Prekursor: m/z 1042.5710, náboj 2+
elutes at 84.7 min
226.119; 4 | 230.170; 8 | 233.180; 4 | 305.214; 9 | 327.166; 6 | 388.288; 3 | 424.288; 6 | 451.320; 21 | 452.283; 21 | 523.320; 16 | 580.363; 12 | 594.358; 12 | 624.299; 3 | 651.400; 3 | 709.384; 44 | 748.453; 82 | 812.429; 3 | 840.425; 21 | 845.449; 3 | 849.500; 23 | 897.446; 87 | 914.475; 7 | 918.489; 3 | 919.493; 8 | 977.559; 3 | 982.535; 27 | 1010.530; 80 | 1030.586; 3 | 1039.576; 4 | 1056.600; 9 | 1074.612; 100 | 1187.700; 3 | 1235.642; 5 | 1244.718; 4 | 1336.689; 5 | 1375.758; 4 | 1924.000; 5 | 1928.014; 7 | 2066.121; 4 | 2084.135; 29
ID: (+304.21)-FAADMGIPQTPAEK(+304.21)
Match confidence: almost certain, 99%
PTMs: a TMTpro tag on the N-terminus and a TMTpro tag on K14
Formula: C81[13C]14H152N18[15N]4O27S
Share of listed intensity explained: 92%
Backbone bonds with an ion: 13 of 13
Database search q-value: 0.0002
Protein: Isoaspartyl peptidase/L-asparaginase (Asrgl1, Q8VI04)
Residues: 148-161
Measured neutral mass: 2083.127 Da
Residues the ladder does not order: none
Fragment matches:
m/z 451.32: y1
m/z 580.36: y2
m/z 651.40: y3
m/z 748.45: y4
m/z 849.50: y5
m/z 977.56: y6
m/z 1074.61: y7
m/z 1187.70: y8
m/z 1244.72: y9
m/z 1375.76: y10
m/z 452.28: b1
m/z 523.32: b2
m/z 594.36: b3
m/z 709.38: b4
m/z 840.43: b5
m/z 897.45: b6
m/z 1010.53: b7
m/z 1235.64: b9
m/z 1336.69: b10
m/z 1056.60: y7-18
m/z 424.29: a1
m/z 812.43: a5
m/z 982.54: a7
m/z 2084.14: prec
m/z 226.12: internal PQ
m/z 327.17: internal PQT
m/z 624.30: internal PQTPAE
m/z 305.21: whole tag

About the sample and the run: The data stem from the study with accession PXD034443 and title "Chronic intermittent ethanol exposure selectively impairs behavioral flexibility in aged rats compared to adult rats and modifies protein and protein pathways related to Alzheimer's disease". Source organism: Rattus norvegicus. Conditions of this sample: material: hippocampus; time: young adult (8 weeks old at start); tmt mix: ethanol gavage and water gavage rats; fraction: 5. Protein digestion was performed with trypsin. For these measurements the instrument was Q Exactive HF.